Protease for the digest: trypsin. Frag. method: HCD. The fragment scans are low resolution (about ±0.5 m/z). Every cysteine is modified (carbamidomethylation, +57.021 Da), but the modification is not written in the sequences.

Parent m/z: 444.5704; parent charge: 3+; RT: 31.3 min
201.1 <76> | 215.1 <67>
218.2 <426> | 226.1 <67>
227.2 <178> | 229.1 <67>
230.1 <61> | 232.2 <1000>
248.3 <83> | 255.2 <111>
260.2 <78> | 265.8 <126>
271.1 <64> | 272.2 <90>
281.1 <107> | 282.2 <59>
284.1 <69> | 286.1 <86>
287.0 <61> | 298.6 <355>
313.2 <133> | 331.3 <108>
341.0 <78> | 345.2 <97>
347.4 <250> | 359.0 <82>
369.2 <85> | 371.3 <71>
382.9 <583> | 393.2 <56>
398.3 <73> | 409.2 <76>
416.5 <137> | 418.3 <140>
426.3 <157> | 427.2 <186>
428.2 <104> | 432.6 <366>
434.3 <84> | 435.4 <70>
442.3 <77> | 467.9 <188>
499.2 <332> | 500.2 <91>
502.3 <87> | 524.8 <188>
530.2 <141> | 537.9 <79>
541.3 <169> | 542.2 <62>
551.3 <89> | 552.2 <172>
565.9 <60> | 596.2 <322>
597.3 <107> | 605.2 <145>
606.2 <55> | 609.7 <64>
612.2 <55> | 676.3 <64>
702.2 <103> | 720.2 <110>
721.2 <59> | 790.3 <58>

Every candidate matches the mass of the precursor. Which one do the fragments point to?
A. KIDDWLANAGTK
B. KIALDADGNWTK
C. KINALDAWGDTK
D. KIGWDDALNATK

KIALDADGNWTK, candidate B. b and y ions that find a matching peak: 2 for A, 10 for B, 4 for C and 1 for D.

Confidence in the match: very high
Peak identities:
248.3 → y2
271.1 → b5++
313.2 → b3
398.3 → a4
409.2 → b4-NH3
426.3 → b4
434.3 → y3
530.2 → y4-H2O
541.3 → b5
542.2 → b5 13C
605.2 → y5
606.2 → y5 13C
720.2 → y6
721.2 → y6 13C